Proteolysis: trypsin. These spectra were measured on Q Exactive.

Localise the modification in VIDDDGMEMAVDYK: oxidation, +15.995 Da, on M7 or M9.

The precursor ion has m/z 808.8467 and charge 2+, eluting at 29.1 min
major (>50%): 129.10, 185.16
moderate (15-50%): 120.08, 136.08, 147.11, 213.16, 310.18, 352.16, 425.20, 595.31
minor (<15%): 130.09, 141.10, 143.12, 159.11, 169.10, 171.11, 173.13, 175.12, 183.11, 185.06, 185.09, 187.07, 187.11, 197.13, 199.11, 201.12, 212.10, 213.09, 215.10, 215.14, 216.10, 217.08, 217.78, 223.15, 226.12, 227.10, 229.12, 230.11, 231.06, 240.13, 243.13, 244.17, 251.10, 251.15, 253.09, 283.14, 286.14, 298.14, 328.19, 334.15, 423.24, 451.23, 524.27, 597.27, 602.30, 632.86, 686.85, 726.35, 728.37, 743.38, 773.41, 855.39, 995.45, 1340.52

The fragment evidence, y6 at 726.35 and y7 at 855.39, agrees with M7 but not with M9. Position of the modification: M7. Written out: VIDDDGM[Oxidation]EMAVDYK.

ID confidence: 99%
Matched peaks: a2 at 185.16, y1-18 at 129.10, y2 at 310.18, y3 at 425.20, imm. Y at 136.08, b2 at 213.16, y1 at 147.11, y5 at 595.31, y4 at 524.27, y6 at 726.35, y1-17 at 130.09, int ID-28 at 201.12, y12-64 at 1340.52, int ID at 229.12, y9-64 at 995.45, y7 at 855.39, int AVD at 286.14, int DD at 231.06, int AV at 171.11, int VD at 215.10, int VD-28 at 187.11, int AV-28 at 143.12, b3 at 328.19